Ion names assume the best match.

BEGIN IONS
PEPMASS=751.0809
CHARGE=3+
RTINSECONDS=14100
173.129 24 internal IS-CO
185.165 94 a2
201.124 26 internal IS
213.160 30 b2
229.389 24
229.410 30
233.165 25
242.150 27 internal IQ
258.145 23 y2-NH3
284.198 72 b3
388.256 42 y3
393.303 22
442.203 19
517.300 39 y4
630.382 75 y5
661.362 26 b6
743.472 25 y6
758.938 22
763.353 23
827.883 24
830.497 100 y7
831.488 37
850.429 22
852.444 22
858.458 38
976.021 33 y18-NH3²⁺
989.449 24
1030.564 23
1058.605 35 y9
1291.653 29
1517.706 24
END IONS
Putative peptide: VIAVYDLGGGTFDISILEIQK (high)
PTMs: none | Explained intensity: 62% | Cleavages seen: 9 of 20 | Taxon: Mus musculus | Order taken from the database: V1-I2, V4-D6, L7-F12, D13-I14, I19-K21

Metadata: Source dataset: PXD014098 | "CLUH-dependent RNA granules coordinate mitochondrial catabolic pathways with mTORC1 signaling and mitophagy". In terms of species, the sample is from Mus musculus. Experimental condition: material: primary hepatocytes; genotype: liver-specific Cluh knockout. Cleaved with trypsin. The measurements used Q Exactive as the mass spectrometer and HCD for fragmentation.